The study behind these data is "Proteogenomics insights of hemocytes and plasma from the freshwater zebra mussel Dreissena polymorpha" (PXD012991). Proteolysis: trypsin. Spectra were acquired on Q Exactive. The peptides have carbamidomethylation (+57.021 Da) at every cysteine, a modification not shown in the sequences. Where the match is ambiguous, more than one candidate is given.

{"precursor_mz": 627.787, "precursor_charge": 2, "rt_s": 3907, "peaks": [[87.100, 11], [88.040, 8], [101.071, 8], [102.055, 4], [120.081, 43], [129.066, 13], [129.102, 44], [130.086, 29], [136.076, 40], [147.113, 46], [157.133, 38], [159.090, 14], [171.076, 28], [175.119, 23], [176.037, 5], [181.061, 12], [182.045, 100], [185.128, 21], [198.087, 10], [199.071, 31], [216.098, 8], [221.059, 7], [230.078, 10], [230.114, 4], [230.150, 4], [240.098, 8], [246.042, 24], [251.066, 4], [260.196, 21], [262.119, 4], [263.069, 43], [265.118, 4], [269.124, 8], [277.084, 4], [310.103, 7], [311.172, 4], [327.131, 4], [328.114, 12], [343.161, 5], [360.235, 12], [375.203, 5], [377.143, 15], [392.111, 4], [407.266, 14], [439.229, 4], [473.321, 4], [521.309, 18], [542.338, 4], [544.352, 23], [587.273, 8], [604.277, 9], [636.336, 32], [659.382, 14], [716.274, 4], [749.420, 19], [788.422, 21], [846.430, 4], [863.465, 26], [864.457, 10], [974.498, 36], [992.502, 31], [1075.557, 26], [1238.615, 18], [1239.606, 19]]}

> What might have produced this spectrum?
DM[+15.9949]ENIDNFLK (confidence 99%)

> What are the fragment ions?
88.040  a1
102.055  E immonium
120.081  F immonium
129.102  y1-18
130.086  y1-17
147.113  y1
199.071  b2-64
260.196  y2
263.069  b2
328.114  b3-64
343.161  int NID
375.203  int NFL
377.143  int DNF
392.111  b3
407.266  y3
521.309  y4
636.336  y5
749.420  y6
846.430  y7-17
863.465  y7
974.498  y8-18
992.502  y8